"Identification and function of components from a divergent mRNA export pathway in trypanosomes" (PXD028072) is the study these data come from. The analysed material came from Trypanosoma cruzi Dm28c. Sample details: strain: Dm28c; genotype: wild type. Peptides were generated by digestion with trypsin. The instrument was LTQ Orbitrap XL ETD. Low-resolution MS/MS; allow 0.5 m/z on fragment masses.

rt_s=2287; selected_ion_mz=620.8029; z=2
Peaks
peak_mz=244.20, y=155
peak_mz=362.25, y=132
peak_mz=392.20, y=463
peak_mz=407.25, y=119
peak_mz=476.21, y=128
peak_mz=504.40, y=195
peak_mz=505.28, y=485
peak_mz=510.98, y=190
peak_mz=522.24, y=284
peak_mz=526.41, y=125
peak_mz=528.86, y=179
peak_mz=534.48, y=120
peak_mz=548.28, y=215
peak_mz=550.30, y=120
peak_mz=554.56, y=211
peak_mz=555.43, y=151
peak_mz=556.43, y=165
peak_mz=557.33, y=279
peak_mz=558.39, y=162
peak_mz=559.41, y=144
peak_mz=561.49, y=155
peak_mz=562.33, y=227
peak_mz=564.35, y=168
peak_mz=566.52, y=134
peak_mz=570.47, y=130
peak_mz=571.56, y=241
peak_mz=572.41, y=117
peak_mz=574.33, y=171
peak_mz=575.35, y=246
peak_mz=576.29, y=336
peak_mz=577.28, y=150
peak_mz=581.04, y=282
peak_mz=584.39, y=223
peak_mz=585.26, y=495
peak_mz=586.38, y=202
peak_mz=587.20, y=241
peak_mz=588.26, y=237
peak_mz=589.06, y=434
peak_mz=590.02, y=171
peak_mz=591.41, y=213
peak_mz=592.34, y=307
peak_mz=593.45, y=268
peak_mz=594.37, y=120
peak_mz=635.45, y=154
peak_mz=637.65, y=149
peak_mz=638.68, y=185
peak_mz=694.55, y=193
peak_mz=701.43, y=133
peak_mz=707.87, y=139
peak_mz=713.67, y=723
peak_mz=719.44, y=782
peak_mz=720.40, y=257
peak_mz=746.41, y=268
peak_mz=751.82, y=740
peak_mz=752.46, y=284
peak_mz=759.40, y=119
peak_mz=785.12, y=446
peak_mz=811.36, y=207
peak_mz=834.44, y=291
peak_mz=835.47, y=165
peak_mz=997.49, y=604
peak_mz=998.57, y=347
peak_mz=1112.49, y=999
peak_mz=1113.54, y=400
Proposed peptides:
- KDYDLTLGC[Carbamidomethyl]R	99%
Bonds covered: 7 of 9 | From protein: Uncharacterized protein (TCDM_06028, V5BCY2) | Species: Trypanosoma cruzi | Residues the ladder does not order: G8-R10
Fragment matches: 244.20 b2, 392.20 y3, 407.25 b3, 505.28 y4, 522.24 b4, 635.45 b5, 701.43 y6-H2O, 719.44 y6, 720.40 y6+i, 834.44 y7, 835.47 y7+i, 997.49 y8, 998.57 y8+i, 1112.49 y9, 1113.54 y9+i